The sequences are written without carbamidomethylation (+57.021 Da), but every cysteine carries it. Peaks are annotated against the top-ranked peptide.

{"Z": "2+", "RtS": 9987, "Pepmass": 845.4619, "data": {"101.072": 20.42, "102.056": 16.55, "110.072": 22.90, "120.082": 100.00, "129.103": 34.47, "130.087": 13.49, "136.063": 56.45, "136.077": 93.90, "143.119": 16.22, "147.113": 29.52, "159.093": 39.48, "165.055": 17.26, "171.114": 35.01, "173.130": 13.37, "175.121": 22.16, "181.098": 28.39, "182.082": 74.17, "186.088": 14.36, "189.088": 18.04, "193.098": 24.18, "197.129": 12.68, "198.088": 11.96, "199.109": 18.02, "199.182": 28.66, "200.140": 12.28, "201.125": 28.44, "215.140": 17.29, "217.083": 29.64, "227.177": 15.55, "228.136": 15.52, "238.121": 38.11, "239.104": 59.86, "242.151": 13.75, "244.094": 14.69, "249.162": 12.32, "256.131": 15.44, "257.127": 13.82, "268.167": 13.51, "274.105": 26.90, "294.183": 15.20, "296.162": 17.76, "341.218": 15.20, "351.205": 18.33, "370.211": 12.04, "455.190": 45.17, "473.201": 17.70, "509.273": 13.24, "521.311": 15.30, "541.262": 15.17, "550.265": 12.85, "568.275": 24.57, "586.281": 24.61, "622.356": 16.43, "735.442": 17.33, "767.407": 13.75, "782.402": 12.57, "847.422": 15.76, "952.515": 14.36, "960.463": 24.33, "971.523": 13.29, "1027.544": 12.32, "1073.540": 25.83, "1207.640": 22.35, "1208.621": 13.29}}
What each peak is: 182.082 [y1 +Y] | 239.104 [y2 +G] | 217.083 [b2 +SE] | 274.105 [b3 +G] | 473.201 [b6 +AGA] | 586.281 [b7 +L] | 1027.544 [b12] | 455.190 [b6-H2O] | 568.275 [b7-H2O] | 782.402 [b9-H2O] | 952.515 [b11-H2O] | 1207.640 [b14-H2O] | 189.088 [a2] | 186.088 [int. GAG] | 228.136 [int. GLG] | 238.121 [int. GPT-H2O] | 242.151 [int. GAL] | 256.131 [int. GPT] | 257.127 [int. GAGA] | 268.167 [int. LGP] | 102.056 [immonium E] | 136.077 [immonium Y]
Candidate: SEGAGALLTGLGPTILGY, very likely
Modified residues: none
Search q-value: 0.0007
Protein's organism: Candida albicans
Measured neutral mass: 1688.909 Da
Specificity: one end was not made by the enzyme

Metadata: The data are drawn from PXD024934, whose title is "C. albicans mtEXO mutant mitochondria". The sample was obtained from Candida albicans. Sample details: material: isolated mitochondria; extract: FASP trypsin digest. Protease used: trypsin. Acquisition: HCD on LTQ Orbitrap Elite.